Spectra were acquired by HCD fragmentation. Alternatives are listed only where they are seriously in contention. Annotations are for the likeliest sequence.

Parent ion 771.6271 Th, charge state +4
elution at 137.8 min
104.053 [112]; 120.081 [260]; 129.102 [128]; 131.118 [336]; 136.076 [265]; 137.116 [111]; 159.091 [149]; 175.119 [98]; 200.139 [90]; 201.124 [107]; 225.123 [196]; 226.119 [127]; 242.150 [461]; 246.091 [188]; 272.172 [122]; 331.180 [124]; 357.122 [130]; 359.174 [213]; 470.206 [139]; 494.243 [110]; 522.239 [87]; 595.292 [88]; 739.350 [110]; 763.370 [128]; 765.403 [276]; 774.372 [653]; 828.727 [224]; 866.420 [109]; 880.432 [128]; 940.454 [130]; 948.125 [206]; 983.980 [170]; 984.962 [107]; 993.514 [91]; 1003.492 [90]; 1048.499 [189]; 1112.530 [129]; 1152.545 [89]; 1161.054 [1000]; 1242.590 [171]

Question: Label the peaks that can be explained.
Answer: 175.12 -> y1, 595.29 -> y4, 765.40 -> y6, 880.43 -> y7, 993.51 -> y8, 940.45 -> y15 2+, 983.98 -> y16 2+, 1048.50 -> y17 2+, 1112.53 -> y18 2+, 1161.05 -> y19 2+, 774.37 -> y19 3+, 1242.59 -> y20 2+, 828.73 -> y20 3+, 866.42 -> y21 3+, 948.13 -> y24 3+, 242.15 -> b2, 1152.55 -> y19-NH3 2+, 225.12 -> b2-NH3, 470.21 -> b5-NH3, 226.12 -> int. PQ, 246.09 -> int. GGM, 359.17 -> int. GGML, 104.05 -> M immonium, 120.08 -> F immonium, 136.08 -> Y immonium, 159.09 -> W immonium

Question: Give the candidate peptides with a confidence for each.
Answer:
#1 LQGGMLYPQESPSREC(+57.02)KELDGLWSFR | almost certain

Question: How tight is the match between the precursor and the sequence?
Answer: Calc. m/z 771.6233, error +4.9 ppm.

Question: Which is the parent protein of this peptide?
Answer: Beta-glucuronidase (GUSB, P08236), residues 23 to 48.